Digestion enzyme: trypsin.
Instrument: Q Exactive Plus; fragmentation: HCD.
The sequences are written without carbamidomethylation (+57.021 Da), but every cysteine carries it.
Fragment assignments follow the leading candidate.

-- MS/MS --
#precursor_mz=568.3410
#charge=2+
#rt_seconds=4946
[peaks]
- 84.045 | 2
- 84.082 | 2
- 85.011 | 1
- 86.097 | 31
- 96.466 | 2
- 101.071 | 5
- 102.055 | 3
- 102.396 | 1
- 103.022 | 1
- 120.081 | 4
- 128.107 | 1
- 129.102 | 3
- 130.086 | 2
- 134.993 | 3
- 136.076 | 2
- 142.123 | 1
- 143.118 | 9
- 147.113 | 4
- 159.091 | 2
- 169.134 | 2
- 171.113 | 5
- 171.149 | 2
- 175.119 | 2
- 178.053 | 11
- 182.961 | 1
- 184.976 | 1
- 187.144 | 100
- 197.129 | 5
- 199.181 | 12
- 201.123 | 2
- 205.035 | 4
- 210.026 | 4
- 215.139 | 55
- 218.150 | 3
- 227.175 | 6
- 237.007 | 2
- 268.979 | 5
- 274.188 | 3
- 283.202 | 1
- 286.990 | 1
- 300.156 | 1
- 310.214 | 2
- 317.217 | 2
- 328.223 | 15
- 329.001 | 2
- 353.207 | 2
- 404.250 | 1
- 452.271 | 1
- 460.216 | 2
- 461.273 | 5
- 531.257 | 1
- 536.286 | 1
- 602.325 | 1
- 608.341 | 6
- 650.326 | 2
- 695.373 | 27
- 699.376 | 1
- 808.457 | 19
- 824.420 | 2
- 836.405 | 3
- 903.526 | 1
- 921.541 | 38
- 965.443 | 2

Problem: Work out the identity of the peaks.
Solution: y1 147.113, y2 218.150, y3 317.217, y4 404.250, y5 461.273, y6 608.341, y7 695.373, y8 808.457, y9 921.541, b2 215.139, b3 328.223, y1-H2O 129.102, y1-NH3 130.086, y2-NH3 201.123, y9-H2O 903.526, y9-H2O++ 452.271, b2-H2O 197.129, b3-H2O 310.214, a2 187.144, int VA-CO 143.118, int VA 171.113, int IL-CO 199.181, int IL 227.175, K-NH3 immonium 84.082, L/I immonium 86.097, F immonium 120.081

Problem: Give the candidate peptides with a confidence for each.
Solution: TILLSFGSVAK [95%]

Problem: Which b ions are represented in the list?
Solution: b2 and b3.